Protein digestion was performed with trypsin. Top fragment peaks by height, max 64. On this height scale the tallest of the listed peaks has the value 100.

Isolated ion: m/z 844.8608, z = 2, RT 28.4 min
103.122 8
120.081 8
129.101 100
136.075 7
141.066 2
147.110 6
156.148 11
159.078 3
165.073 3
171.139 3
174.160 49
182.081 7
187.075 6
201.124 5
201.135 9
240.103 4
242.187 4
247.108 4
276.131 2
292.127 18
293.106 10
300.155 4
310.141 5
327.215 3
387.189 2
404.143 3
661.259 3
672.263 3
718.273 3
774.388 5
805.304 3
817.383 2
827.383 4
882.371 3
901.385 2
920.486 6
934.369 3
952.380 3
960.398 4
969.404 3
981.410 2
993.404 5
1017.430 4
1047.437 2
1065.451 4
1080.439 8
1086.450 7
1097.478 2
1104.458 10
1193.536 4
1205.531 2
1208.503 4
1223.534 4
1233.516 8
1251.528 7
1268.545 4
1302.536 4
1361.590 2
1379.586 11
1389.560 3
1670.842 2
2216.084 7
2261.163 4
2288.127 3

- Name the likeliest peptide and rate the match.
  ADLSGYTHDGSFQQY
Certainty: 0.99
Alternatives: none

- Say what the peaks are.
  m/z 120.081: imm. F
m/z 136.075: imm. Y
m/z 159.078: a2+
m/z 182.081: y1+
m/z 187.075: b2+
m/z 292.127: y2-H2O+
m/z 300.155: b3+
m/z 310.141: y2+
m/z 387.189: b4+
m/z 827.383: b8-H2O+
m/z 960.398: b9+
m/z 981.410: y8+
m/z 1017.430: b10+
m/z 1086.450: b11-H2O+
m/z 1104.458: b11+
m/z 1223.534: a12+
m/z 1233.516: b12-H2O+
m/z 1251.528: b12+
m/z 1302.536: y11+
m/z 1361.590: b13-H2O+
m/z 1379.586: b13+
m/z 1389.560: y12+

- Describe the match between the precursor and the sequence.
  Theoretical m/z = 844.8630, thus error = -2.6 ppm.

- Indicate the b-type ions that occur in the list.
  b2, b3, b4, b9, b10, b11, b12 and b13.